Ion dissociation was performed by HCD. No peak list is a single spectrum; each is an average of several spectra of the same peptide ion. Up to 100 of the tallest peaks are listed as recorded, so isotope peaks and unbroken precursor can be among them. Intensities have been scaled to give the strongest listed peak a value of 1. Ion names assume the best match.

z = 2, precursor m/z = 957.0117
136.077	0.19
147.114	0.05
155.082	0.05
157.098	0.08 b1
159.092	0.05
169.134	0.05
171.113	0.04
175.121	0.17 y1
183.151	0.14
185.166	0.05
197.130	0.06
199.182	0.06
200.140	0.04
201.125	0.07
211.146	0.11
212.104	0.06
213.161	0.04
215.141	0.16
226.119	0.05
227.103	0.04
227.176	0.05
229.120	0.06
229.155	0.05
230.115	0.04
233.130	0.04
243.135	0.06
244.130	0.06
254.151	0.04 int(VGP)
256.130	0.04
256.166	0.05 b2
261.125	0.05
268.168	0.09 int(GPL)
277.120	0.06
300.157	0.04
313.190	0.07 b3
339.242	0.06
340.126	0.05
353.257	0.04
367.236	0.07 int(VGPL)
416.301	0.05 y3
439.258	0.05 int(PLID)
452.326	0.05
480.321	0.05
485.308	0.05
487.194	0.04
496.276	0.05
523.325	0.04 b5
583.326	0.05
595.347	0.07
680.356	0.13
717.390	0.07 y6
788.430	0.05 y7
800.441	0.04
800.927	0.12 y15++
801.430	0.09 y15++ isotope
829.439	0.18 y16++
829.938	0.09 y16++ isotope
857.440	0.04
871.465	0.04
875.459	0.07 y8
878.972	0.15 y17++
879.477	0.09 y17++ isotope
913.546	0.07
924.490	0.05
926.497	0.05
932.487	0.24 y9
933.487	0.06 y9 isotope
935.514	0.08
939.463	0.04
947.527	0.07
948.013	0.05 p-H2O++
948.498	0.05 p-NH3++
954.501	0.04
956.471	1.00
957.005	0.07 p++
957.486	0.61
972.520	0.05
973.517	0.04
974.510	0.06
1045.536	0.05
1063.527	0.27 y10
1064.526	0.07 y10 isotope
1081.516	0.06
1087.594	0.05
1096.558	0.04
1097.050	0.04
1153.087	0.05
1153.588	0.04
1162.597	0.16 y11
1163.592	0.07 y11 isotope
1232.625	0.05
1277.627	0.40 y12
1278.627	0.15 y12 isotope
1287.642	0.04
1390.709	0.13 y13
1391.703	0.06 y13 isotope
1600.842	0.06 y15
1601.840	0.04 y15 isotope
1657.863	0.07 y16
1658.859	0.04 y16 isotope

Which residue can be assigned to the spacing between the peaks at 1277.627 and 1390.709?
Gap: 113.082 | Match: leucine or isoleucine (L/I) | Residue mass: 113.084

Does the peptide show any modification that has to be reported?
Yes, record carbamylation on the N-terminus.

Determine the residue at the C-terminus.
Arginine (R)

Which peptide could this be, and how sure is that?
[Carbamyl]-LVGPLIDVMGSAGEDLKR (confident, 99%)

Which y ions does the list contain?
y1, y3, y6, y7, y8, y9, y10, y11, y12, y13, y15, y16 and y17.

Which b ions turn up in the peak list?
b1, b2, b3 and b5.

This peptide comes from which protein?
Alanine--tRNA ligase (alaS, P00957), residues 334 to 351.

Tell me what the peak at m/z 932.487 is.
It is y9 at m/z 932.487: the last 9 residues (GSAGEDLKR), charge 1+.